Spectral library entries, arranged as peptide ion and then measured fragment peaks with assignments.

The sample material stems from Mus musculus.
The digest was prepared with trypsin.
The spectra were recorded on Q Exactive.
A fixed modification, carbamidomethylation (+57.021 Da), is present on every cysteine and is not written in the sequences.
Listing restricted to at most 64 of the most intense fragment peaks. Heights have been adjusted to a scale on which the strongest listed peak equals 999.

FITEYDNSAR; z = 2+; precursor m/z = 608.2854
* [158.092:29] = y(1)-NH3
* [171.112:84]
* [173.128:54]
* [175.119:256] = y(1)
* [198.087:29]
* [201.124:29]
* [203.102:85]
* [209.056:59]
* [215.139:146]
* [217.064:28]
* [219.079:66]
* [225.042:52]
* [226.082:181]
* [231.097:105]
* [233.165:699] = a(2)
* [235.107:28]
* [239.094:53]
* [243.109:224]
* [243.134:120]
* [261.159:142] = b(2)
* [312.678:58]
* [342.178:105]
* [374.251:181]
* [447.231:250] = y(4)
* [453.247:116]
* [489.280:71]
* [503.234:65]
* [512.238:75]
* [527.295:75]
* [544.236:99]
* [554.271:53]
* [562.256:123] = y(5)
* [567.281:91]
* [567.778:95]
* [574.807:88]
* [576.286:131]
* [582.920:58]
* [624.345:73]
* [636.347:270]
* [689.275:94]
* [725.317:405] = y(6)
* [735.413:152]
* [760.427:51]
* [773.406:76]
* [776.312:108]
* [808.429:114]
* [836.463:123]
* [854.364:246] = y(7)
* [863.351:195]
* [905.500:43]
* [911.382:55]
* [933.479:70]
* [937.404:33] = y(8)-H2O
* [950.501:186]
* [955.410:999] = y(8)
* [965.402:30]
* [976.438:162]
* [1047.572:30]
* [1051.552:60]
* [1052.550:66]
* [1068.490:67] = y(9)
* [1130.601:27]
* [1131.577:27]
* [1148.608:230]
Chance of being right: 99%